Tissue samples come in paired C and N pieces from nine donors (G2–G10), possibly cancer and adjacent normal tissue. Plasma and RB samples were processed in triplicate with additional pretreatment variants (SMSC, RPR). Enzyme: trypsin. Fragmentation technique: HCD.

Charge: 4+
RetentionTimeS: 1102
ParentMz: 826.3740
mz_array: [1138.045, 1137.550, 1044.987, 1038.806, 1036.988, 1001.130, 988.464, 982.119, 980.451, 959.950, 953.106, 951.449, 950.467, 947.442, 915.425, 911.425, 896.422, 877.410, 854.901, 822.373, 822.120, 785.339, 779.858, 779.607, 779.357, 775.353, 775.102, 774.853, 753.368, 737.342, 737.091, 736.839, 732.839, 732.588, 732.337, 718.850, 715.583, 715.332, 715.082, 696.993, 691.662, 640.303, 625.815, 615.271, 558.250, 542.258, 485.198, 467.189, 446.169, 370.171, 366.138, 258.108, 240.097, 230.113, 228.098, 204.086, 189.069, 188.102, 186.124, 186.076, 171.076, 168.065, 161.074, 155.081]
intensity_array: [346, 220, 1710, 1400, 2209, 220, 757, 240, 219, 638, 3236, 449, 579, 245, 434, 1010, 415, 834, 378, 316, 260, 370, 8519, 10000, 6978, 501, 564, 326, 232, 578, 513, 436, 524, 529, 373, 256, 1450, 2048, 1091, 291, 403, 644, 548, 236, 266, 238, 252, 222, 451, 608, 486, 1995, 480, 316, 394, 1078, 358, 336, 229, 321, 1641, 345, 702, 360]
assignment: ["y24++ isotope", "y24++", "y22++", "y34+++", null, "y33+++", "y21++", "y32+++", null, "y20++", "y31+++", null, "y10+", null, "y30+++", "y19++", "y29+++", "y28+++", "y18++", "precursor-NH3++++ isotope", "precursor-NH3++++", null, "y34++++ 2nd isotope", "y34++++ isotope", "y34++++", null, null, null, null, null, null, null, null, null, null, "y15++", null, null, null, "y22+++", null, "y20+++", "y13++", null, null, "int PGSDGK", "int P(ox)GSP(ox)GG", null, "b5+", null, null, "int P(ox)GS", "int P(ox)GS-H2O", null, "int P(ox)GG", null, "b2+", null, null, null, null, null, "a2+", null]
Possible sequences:
#1 GMP(ox)GSP(ox)GGPGSDGKP(ox)GPP(ox)GSQGESGRP(ox)GPP(ox)GPSGPR (0.15)
#2 GMP(ox)GSPGGP(ox)GSDGKP(ox)GPP(ox)GSQGESGRP(ox)GPP(ox)GPSGPR (0.15)
#3 something else (0.70)
Positional isomers that this scan does not fully resolve.